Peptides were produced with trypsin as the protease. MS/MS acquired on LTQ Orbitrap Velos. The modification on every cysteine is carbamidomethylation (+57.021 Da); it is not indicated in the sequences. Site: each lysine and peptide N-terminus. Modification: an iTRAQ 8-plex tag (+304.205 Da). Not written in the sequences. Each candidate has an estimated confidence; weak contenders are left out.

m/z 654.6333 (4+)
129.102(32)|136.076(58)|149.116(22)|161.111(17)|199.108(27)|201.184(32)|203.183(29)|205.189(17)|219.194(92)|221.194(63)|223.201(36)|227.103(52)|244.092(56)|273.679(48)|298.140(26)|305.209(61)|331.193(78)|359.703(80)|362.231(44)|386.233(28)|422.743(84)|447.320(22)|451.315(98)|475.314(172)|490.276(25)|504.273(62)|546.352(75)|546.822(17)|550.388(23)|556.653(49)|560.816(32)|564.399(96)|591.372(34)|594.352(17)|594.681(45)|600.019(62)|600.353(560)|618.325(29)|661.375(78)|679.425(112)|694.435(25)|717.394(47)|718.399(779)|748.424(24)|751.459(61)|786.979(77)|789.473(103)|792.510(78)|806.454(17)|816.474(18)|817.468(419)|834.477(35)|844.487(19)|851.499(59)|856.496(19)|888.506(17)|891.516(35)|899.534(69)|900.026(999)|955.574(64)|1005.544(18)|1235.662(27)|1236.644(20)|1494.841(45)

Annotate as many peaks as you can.
136.076 -> imm(Y), 199.108 -> internal-PE-CO, 227.103 -> internal-PE, 244.092 -> internal-ADG, 298.140 -> internal-PEA, 305.209 -> tag ion, 362.231 -> b1, 447.320 -> a2, 475.314 -> b2, 546.352 -> b3, 564.399 -> y2, 600.353 -> y10+++, 661.375 -> b4, 679.425 -> y3, 694.435 -> y6++, 718.399 -> b5, 751.459 -> y7++, 786.979 -> y8++, 789.473 -> a6, 792.510 -> y4, 817.468 -> b6, 851.499 -> y9++, 891.516 -> y10-NH3++, 900.026 -> y10++, 955.574 -> y5

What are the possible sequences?
GLADGVPEANKYLDKL
Match confidence: 99%

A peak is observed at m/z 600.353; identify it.
The peak at m/z 600.353 is assigned to y10+++, which represents the last 10 residues (PEANKYLDKL), charge 3+.

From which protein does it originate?
Tr-type G domain-containing protein (PTTT1_LOCUS10886, A0A8J9X1A3), residues 734 to 749.

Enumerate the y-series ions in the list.
y2, y3, y4, y5, y6, y7, y8, y9 and y10.